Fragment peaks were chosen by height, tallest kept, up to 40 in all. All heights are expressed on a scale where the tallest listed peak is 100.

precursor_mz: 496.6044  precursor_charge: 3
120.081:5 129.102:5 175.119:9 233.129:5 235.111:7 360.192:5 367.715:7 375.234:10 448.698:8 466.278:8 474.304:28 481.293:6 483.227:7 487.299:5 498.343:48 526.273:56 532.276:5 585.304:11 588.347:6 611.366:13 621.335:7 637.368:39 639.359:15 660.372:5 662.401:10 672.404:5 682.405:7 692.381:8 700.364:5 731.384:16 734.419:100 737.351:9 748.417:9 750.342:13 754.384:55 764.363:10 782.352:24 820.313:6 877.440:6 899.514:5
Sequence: RPASNLDPYVVTR - 99%
Precursor error: +1.4 ppm
Share of listed intensity explained: 55%
Bonds covered: 7 of 12
Measured neutral mass: 1486.791 Da
Marked peaks:
* 175.119 = y1
* 375.234 = y3
* 474.304 = y4
* 637.368 = y5
* 734.419 = y6
* 367.715 = y6++
* 526.273 = b5
* 639.359 = b6
* 754.384 = b7
* 611.366 = a6
* 360.192 = internal-PYV

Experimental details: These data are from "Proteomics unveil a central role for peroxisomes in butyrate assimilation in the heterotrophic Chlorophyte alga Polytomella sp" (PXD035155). The sample under study is from Polytomella sp. SAG 198.80. Conditions of this sample: strain: SAG 198.80; material: cells; medium: HBP medium with butyrate (1 gC/L); time: exponential growth phase. Digestion was done with trypsin. Instrument of acquisition: Q Exactive HF.